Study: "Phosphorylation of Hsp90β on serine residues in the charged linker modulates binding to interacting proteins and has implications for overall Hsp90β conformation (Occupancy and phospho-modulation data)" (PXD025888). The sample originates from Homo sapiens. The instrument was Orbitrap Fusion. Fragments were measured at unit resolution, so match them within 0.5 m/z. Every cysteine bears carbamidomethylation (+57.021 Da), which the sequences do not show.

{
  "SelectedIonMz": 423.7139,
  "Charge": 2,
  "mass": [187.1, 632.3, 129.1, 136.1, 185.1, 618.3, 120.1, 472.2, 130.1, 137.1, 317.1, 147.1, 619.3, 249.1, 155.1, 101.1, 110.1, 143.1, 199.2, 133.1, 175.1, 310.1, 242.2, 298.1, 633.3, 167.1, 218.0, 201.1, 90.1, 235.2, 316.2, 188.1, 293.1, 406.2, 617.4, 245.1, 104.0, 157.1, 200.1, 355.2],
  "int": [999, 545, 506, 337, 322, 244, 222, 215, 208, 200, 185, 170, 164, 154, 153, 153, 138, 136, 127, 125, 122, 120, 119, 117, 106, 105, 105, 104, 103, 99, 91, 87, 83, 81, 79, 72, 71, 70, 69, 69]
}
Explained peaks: 187.1 (a2); 632.3 (y5); 185.1 (y1); 472.2 (y4); 298.1 (y2-H2O); 633.3 (y5 iso1); 167.1 (y1-H2O); 316.2 (y2); 104.0 (immonium M)
Likeliest peptide: TLCGVMR[Label:13C(6)15N(4)]
Certainty: 0.98
Formula: C27[13C]6H61N7[15N]4O10S2 | Mass error: +0.6 ppm | Explained intensity: 36% | Protein: Spermatid perinuclear RNA-binding protein (STRBP, Q96SI9) | Residues: 81-87 | Taxon: Homo sapiens | Precursor neutral mass: 845.413 Da | Order not fixed by the main ion series: T1-L2, G4-V5